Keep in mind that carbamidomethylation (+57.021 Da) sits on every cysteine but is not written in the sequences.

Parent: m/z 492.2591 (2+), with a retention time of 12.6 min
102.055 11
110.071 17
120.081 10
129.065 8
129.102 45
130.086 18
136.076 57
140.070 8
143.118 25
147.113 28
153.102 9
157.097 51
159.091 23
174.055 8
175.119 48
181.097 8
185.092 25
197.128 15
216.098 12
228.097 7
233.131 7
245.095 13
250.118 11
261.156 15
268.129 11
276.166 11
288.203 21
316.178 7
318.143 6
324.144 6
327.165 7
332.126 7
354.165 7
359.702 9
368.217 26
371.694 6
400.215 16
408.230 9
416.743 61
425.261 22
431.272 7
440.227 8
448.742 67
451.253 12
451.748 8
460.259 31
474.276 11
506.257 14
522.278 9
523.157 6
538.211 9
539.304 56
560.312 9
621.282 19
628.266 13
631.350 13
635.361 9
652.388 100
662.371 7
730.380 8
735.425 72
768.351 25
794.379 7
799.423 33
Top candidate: SPM(+15.99)LNHLR
Chance of being right: 99%
Other candidates: -
Mods: oxidation on M3
Formula: C41H70N14O12S
Mass error: +1.8 ppm
Bonds covered: 7 of 7
Species: Homo sapiens
Observed mass: 982.504 Da
Marked peaks:
m/z 110.071: imm. H
m/z 157.097: a2
m/z 175.119: y1
m/z 185.092: b2
m/z 268.129: b3-CH4SO
m/z 288.203: y2
m/z 332.126: b3
m/z 368.217: y6-CH4SO++
m/z 400.215: y6++
m/z 408.230: y3-NH3
m/z 416.743: y7-CH4SO++
m/z 425.261: y3
m/z 440.227: y7-NH3++
m/z 448.742: y7++
m/z 460.259: prec-CH4SO++
m/z 522.278: y4-NH3
m/z 539.304: y4
m/z 635.361: y5-NH3
m/z 652.388: y5
m/z 735.425: y6-CH4SO
m/z 799.423: y6

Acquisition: Sample organism: Homo sapiens. Sample details: material: right atrium biopsy; clinical group: mitral valve regurgitation; fraction: 6. Proteolytic enzyme: trypsin. Peptides were fragmented with HCD and the spectra were recorded on Q Exactive.